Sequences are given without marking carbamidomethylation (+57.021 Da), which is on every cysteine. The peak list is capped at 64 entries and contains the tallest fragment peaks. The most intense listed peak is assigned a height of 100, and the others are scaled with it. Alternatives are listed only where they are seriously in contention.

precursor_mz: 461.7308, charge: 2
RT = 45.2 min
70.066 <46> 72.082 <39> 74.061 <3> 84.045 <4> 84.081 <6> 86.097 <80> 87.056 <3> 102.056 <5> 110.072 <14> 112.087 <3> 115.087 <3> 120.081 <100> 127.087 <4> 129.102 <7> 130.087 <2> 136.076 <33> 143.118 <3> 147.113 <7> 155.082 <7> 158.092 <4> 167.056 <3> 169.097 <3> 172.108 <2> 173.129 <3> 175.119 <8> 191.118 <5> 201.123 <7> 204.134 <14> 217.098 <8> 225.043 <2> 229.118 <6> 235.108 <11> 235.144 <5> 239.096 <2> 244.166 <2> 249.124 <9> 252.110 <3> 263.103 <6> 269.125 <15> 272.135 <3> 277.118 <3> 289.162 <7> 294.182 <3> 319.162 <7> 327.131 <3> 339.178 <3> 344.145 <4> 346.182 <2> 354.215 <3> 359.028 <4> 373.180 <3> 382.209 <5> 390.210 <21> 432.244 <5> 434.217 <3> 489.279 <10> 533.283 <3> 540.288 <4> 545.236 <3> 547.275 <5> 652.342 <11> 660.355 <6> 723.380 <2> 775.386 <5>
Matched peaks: Imm-F at 120.081, Imm-L/I at 86.097, y2 at 204.134, a2 at 235.108, y1 at 147.113, y1-H2O at 129.102, y3 at 319.162, int(DL-CO) at 201.123, b2 at 263.103, y6 at 660.355, int(DL) at 229.118, Imm-K-NH3 at 84.081, y7 at 775.386, y5 at 547.275, y4 at 432.244, int(DLD) at 344.145, y1-NH3 at 130.087
Peptide: FDLDLDGK - 99%
Modified residues: none
Theoretical neutral mass: 921.4444 Da
Precursor error: +2.9 ppm
Bond coverage: 7 of 7
Stretches of unproven order: none
Likely also present: FEPGNLAYVTGGR, 3+, precursor 460.90. Ions: y1 at 175.119, b2 at 277.118, y3 at 289.162, y4 at 390.210, y5 at 489.279, b5 at 545.236, y6 at 652.342, y7 at 723.380

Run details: The proteins underwent trypsin digestion. Fragmentation was done with HCD.